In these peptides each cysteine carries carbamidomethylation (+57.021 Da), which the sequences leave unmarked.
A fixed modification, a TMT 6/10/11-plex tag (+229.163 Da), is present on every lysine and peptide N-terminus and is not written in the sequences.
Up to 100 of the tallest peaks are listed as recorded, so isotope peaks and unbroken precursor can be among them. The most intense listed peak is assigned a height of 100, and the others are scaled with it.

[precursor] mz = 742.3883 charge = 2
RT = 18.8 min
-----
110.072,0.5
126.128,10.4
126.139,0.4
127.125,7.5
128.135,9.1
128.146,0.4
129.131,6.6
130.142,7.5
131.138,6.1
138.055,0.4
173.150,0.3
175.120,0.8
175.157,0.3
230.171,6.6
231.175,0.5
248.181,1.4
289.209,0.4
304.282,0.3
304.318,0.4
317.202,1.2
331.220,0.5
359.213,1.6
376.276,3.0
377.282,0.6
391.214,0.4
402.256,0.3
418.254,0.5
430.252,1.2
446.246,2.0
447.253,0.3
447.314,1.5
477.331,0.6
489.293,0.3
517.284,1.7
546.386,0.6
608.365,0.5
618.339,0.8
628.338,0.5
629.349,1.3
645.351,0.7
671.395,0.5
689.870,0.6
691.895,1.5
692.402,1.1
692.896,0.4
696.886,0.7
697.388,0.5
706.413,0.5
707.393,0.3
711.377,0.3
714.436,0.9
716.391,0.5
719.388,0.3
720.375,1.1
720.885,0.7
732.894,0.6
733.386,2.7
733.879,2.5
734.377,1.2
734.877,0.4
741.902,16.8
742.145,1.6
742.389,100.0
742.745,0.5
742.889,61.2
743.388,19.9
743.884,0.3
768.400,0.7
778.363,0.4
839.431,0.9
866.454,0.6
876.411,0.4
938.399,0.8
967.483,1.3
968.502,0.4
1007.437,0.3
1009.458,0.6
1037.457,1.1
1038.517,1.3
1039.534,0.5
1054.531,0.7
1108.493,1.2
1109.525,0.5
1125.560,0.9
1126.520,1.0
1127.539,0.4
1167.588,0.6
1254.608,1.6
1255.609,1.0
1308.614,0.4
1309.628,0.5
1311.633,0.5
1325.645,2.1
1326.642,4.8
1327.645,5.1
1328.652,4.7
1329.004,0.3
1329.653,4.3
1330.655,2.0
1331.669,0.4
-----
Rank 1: EASQACMTK
Estimated probability: 99%
Mods: only the fixed ones; Formula: C55[13C]8H108N14[15N]2O20S2; Monoisotopic mass: 1482.7576 Da; Precursor error: +3.0 ppm; Bonds covered: 8 of 8; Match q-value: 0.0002; Species: Rattus norvegicus
Identified fragments: 126.13 = reporter, 127.13 = reporter, 128.14 = reporter, 129.13 = reporter, 130.14 = reporter, 131.14 = reporter, 230.17 = cleaved tag, 231.18 = cleaved tag isotope, 331.22 = a(1), 359.21 = b(1), 376.28 = y(1), 377.28 = y(1) isotope, 402.26 = a(2), 430.25 = b(2), 477.33 = y(2), 489.29 = a(3), 517.28 = b(3), 608.37 = y(3), 645.35 = b(4), 716.39 = b(5), 733.39 = prec-H2O++, 733.88 = prec-NH3++, 734.38 = prec-NH3++ isotope, 734.88 = prec-NH3++ 2nd isotope, 742.39 = prec++, 742.89 = prec++ isotope, 743.39 = prec++ 2nd isotope, 743.88 = prec++ 3rd isotope, 768.40 = y(4), 839.43 = y(5), 876.41 = b(6), 967.48 = y(6), 1007.44 = b(7), 1054.53 = y(7), 1108.49 = b(8), 1125.56 = y(8)

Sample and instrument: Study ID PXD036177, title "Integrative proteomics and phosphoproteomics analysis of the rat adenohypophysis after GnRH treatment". organism=Rattus norvegicus. Experimental condition: material: adenohypophysis; multiplexed conditions: negative control and GnRH (gonadorelin) treated. The proteins had been digested by trypsin. Spectra were recorded on Q Exactive HF using HCD fragmentation.